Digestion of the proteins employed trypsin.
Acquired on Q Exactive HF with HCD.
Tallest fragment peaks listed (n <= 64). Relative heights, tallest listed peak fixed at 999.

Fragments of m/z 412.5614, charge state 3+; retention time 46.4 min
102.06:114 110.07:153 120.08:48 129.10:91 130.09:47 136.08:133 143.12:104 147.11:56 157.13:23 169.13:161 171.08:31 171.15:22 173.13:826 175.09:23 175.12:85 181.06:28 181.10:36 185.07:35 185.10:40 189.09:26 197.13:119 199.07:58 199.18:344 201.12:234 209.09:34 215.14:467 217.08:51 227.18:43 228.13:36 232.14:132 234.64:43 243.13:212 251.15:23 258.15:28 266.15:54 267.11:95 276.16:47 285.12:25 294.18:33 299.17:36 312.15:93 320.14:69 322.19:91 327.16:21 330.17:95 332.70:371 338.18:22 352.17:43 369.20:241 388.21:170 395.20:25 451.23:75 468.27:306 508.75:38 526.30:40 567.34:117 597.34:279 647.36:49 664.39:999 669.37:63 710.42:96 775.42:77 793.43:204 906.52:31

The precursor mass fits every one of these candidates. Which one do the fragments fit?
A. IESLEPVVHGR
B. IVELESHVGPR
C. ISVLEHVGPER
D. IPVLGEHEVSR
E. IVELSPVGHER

Best fit: A
The b and y ion matches total 13 for A, 1 for B, 2 for C, 1 for D and 1 for E.

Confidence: very high, 99%
Annotated peaks: 175.12 y1 +R, 232.14 y2 +G, 369.20 y3 +H, 185.10 y3 2+, 468.27 y4 +V, 234.64 y4 2+, 567.34 y5 +V, 664.39 y6 +P, 332.70 y6 2+, 793.43 y7 +E, 906.52 y8 +L, 243.13 b2 +IE, 330.17 b3 +S, 352.17 y3-NH3, 647.36 y6-NH3, 775.42 y7-H2O, 388.21 y7-H2O 2+, 312.15 b3-H2O, 215.14 a2, 169.13 int(PV-CO), 173.13 int(SL-CO), 189.09 int(ES-CO), 197.13 int(PV), 199.07 int(ES-H2O), 201.12 int(SL), 217.08 int(ES), 102.06 immonium E, 110.07 immonium H